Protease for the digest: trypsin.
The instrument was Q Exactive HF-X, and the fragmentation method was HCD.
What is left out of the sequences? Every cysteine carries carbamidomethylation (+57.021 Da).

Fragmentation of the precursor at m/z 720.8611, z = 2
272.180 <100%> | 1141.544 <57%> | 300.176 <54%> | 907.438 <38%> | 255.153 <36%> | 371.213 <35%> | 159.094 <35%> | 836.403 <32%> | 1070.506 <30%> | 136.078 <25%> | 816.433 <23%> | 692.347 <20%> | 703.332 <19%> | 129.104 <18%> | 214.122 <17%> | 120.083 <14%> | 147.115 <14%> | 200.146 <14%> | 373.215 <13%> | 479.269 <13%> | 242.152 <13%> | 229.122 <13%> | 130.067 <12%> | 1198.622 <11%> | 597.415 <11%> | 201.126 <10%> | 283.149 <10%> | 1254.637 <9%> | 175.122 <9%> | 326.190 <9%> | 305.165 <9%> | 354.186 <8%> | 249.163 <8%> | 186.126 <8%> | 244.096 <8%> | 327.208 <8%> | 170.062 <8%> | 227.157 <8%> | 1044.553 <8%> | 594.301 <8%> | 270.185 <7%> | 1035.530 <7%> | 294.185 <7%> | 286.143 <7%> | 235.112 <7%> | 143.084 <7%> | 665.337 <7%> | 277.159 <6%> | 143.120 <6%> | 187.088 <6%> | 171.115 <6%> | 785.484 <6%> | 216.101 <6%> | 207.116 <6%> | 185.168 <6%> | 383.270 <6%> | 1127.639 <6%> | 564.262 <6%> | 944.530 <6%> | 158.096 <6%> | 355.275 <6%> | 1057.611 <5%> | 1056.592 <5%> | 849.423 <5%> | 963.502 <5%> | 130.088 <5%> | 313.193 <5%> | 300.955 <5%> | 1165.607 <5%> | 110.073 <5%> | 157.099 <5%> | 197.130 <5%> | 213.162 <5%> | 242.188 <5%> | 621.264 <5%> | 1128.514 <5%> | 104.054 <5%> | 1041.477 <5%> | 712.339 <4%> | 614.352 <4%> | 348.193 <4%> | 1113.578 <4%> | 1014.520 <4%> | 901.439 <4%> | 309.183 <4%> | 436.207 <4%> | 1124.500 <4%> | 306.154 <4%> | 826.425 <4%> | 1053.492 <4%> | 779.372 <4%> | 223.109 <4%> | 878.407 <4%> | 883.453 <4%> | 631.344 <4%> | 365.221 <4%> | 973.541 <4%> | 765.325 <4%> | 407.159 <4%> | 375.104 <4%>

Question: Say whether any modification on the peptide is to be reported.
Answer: No reportable modification.

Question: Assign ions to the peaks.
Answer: y1+ 147.115; y2+ 294.185; y3+ 365.221; y4+ 479.269; y5+ 594.301; y6+ 665.337; y7+ 779.372; y8+ 836.403; y9+ 907.438; y10+ 1070.506; y11+ 1141.544; y12+ 1254.637; b2+ 300.176; b3+ 371.213; y1-H2O+ 129.104; y1-NH3+ 130.088; y2-NH3+ 277.159; y3-NH3+ 348.193; a2+ 272.180; precursor-NH3++ 712.339; internal AY-CO 207.116; internal AY 235.112; immonium F 120.083; immonium Y 136.078; immonium W 159.094

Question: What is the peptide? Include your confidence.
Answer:
* WLAYAGNADNAFK - 99%
Further peaks fit a co-eluting peptide: GGVVSYLETNDMR (2+), giving y1+ 175.122; b3+ 214.122; b4+ 313.193; y8+ 1041.477; y9+ 1128.514